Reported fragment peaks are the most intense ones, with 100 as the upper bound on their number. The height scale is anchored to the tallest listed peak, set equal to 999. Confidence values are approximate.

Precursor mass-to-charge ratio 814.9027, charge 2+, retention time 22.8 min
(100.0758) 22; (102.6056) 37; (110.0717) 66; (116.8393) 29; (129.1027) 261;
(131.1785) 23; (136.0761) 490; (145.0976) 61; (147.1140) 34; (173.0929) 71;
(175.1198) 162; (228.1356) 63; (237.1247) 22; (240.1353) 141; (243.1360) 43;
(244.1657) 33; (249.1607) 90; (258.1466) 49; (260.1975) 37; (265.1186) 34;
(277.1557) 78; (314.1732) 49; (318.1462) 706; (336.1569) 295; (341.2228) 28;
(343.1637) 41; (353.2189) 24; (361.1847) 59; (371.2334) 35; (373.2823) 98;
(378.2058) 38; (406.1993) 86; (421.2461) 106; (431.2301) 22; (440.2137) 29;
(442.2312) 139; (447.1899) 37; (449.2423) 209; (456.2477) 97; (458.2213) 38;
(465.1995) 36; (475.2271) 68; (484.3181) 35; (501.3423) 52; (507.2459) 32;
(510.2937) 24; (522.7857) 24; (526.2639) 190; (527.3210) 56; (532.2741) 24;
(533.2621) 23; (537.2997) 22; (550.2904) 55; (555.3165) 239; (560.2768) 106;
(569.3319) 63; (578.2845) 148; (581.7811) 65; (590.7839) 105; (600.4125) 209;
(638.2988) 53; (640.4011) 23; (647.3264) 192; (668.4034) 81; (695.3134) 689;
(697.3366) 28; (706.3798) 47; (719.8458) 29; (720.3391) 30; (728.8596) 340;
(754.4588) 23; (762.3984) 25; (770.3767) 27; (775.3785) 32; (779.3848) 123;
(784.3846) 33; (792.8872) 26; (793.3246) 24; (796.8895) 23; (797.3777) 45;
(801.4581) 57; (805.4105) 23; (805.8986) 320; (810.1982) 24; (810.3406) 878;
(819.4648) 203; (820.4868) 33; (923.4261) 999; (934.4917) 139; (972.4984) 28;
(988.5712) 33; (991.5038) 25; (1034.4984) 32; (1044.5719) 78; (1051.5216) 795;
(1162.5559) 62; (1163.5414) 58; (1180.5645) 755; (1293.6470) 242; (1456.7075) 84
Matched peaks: 175.12 y1, 361.18 y3, 475.23 y4, 695.31 y6, 810.34 y7, 923.43 y8, 1051.52 y9, 526.26 y9(2+), 1180.56 y10, 590.78 y10(2+), 1293.65 y11, 647.33 y11(2+), 1456.71 y12, 728.86 y12(2+), 779.38 y13(2+), 173.09 b2, 336.16 b3, 449.24 b4, 578.28 b5, 706.38 b6, 819.46 b7, 934.49 b8, 1034.50 y9-NH3, 1162.56 y10-H2O, 1163.54 y10-NH3, 581.78 y10-H2O(2+), 770.38 y13-H2O(2+), 318.15 b3-H2O, 431.23 b4-H2O, 560.28 b5-H2O, 801.46 b7-H2O, 145.10 a2, 421.25 a4, 550.29 a5, 805.90 precursor-H2O(2+), 237.12 int. TY-CO, 240.14 int. EK-H2O, 243.14 int. LE, 249.16 int. YL-CO, 258.15 int. EK, 265.12 int. TY, 277.16 int. YL, 353.22 int. LEK-H2O, 371.23 int. LEK, 378.21 int. TYL, 406.20 int. YLE, 484.32 int. LEKI, 507.25 int. TYLE, 136.08 Imm-Y
Matches:
- ATYLEKIDGYNGER (confidence 99%)
Modified residues: none | Elemental formula: C71H109N19O25 | Mass error: +4.1 ppm | Source protein: Toluene tolerance family protein (DVU_1243, Q72CP0) | Residues: 106-119 | Order taken from the database: G9-Y10, G12-E13

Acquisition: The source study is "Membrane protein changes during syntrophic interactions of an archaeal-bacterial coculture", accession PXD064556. Organisms in this study: Nitratidesulfovibrio vulgaris str. Hildenborough and Methanococcus maripaludis S2. Sample details: material: whole cells; medium: CCMA medium, anaerobic, 37 °C; time: stationary phase. Digestion was done with trypsin. The mass spectrometer used was Orbitrap Exploris 480, with HCD as the fragmentation method.